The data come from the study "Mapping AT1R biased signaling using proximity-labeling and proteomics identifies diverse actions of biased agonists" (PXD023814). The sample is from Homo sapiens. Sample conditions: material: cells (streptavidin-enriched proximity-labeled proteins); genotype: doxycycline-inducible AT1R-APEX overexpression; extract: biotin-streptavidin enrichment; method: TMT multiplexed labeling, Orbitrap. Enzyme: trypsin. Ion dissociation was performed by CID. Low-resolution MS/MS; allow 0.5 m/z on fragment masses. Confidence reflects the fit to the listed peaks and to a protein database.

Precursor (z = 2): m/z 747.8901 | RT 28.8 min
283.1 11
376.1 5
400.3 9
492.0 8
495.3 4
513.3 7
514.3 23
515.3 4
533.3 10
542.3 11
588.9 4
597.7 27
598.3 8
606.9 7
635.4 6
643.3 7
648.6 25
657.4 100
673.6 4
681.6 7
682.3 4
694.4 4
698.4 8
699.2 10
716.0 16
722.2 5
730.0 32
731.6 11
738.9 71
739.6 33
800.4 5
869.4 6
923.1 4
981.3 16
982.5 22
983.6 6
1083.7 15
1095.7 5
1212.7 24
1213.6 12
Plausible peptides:
- [TMT6plex]-VANPSGNLTETY, probability 99%
Modified residues: a TMT 6/10/11-plex tag on the N-terminus
Precursor mass error: +6.1 ppm
Cleavages seen: 7 of 11
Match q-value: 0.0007
Protein match: Filamin-A (FLNA, P21333)
Peptide ends: one end was not made by the enzyme
Order not fixed by the main ion series: V1-A2, P4-S5, G6-N7, T11-Y12
Assigned peaks: 283.1 -> y2; 400.3 -> b2; 495.3 -> y4-H2O; 513.3 -> y4; 514.3 -> b3; 515.3 -> b3 isotope; 698.4 -> b5; 738.9 -> precursor-H2O 2+; 869.4 -> b7; 981.3 -> y9; 982.5 -> b8; 983.6 -> b8 isotope; 1083.7 -> b9; 1212.7 -> b10; 1213.6 -> b10 isotope